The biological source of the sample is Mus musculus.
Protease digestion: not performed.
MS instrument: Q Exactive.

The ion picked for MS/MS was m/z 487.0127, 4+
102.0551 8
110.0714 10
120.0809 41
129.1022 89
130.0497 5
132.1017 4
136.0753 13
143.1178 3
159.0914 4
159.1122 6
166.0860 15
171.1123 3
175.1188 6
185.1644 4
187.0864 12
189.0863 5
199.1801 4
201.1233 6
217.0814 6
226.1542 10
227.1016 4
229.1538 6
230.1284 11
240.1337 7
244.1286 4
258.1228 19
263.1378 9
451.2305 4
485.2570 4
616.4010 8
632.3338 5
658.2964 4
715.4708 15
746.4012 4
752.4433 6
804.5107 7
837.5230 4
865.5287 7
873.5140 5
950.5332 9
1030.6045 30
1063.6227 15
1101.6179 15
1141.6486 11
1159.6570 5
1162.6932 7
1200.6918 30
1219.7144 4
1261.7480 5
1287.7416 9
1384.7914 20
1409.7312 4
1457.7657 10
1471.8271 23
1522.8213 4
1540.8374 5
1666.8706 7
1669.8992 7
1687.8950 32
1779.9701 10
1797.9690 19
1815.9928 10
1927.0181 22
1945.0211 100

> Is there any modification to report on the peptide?
Yes, it bears acetylation on the N-terminus.

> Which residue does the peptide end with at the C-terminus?
F, that is, phenylalanine.

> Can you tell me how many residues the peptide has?
Number of residues: 16.

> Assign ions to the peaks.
{"166.09": "y(1)", "226.15": "y(5)+++", "804.51": "y(6)", "1030.60": "y(8)", "1159.66": "y(9)", "1287.74": "y(10)", "1384.79": "y(11)", "1471.83": "y(12)", "1687.90": "y(14)", "1815.99": "y(15)", "130.05": "b(1)", "658.30": "b(6)", "1666.87": "b(14)", "1779.97": "b(15)", "1669.90": "y(14)-H2O", "1797.97": "y(15)-H2O", "240.13": "b(2)-H2O", "102.06": "a(1)", "752.44": "internal-PEQLRK", "120.08": "Imm-F"}

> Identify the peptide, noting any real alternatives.
[+42.0106]-SKSESPKEPEQLRKLF
Probability correct: 0.90
Other candidates: none

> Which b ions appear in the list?
b1, b6, b14 and b15.

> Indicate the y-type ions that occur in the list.
y1, y5, y6, y8, y9, y10, y11, y12, y14 and y15.

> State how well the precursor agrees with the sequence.
With a calculated m/z of 487.0152, the error comes to -5.1 ppm.

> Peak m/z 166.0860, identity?
Peak at m/z 166.0860, assigned y(1): the last residue (F), charge 1+.